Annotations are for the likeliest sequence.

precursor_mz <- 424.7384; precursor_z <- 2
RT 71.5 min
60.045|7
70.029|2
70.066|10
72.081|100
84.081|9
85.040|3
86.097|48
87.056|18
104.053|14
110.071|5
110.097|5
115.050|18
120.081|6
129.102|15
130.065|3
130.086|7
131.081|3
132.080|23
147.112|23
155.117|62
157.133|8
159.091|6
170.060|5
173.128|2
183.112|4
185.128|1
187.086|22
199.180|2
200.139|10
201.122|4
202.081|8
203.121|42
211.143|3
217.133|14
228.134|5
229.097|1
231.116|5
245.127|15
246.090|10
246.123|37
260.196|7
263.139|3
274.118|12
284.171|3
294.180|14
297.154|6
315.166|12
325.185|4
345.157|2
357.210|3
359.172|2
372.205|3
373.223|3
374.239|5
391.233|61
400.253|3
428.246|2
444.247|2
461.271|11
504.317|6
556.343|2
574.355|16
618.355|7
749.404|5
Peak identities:
imm. P 70.066
imm. V 72.081
imm. K-NH3 84.081
imm. L/I 86.097
imm. N 87.056
imm. M 104.053
imm. F 120.081
y1-H2O+ 129.102
y1-NH3+ 130.086
y1+ 147.112
int(NL-CO) 200.139
a2+ 203.121
int(LP) 211.143
int(PF-CO) 217.133
int(NL) 228.134
b2+ 231.116
int(PF) 245.127
int(MN) 246.090
y2+ 294.180
int(NLP) 325.185
b3+ 345.157
int(MNL) 359.172
y3-H2O+ 373.223
y3+ 391.233
y4+ 504.317
y5+ 618.355
y6+ 749.404
Candidate: VMNLPFK [99%]
PTMs: none; Mass error: -0.4 ppm; Bond coverage: 6 of 6; Order not fixed by the main ion series: none

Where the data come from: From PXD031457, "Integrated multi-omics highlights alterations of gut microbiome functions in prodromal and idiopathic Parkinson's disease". Sample conditions: organism: human gut metagenome; material: feces. Protein digestion was performed with trypsin. Acquisition instrument: Q Exactive HF.